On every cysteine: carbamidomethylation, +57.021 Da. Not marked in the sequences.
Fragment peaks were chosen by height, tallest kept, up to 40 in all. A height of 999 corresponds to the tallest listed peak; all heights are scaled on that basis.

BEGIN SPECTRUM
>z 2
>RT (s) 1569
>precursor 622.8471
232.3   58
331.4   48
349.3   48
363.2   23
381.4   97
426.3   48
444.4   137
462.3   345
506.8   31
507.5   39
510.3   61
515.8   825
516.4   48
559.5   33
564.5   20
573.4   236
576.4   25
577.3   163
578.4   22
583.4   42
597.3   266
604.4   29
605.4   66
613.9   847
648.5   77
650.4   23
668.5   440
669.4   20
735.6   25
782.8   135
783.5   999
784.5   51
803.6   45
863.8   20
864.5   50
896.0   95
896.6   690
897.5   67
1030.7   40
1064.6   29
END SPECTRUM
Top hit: VDK[+6.0201]LDASESLR[+6.0201] (99%)
Mods: a heavy SILAC label on K3 and a heavy SILAC label on R11
Calculated monoisotopic mass: 1243.6811 Da
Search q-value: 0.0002
Residues the ladder does not order: S9-L10
Peak assignments: 381.4 y3, 510.3 y4, 597.3 y5, 668.5 y6, 783.5 y7, 896.6 y8, 1030.7 y9, 515.8 y9++, 573.4 y10++, 349.3 b3, 462.3 b4, 577.3 b5, 648.5 b6, 864.5 b8, 1064.6 b10, 363.2 y3-H2O, 650.4 y6-H2O, 331.4 b3-H2O, 444.4 b4-H2O, 613.9 parent-H2O++, 578.4 b5 isotope, 669.4 y6 isotope, 784.5 y7 isotope, 897.5 y8 isotope

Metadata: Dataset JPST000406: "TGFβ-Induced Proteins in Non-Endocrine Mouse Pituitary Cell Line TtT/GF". Species of origin: Mus musculus. The study asks which proteins are induced by TGFβ in the mouse pituitary cell line TtT/GF, which has folliculostellate and pericyte-like properties. SILAC was used: vehicle-treated cells in light medium were mixed with heavy-labelled cells treated with TGFβ or with the TGFβ receptor I inhibitor SB431542, in three experiments, with fractionated samples measured twice. The sample: strain: TtT/GF; material: cultured cells; silac mix: vehicle (light) and SB431542 TGFβ receptor I inhibitor (heavy); fraction: fraction 4. The protein sample was treated with trypsin for digestion. Instrument for these spectra: LTQ Orbitrap. Low-resolution MS/MS; allow 0.5 m/z on fragment masses.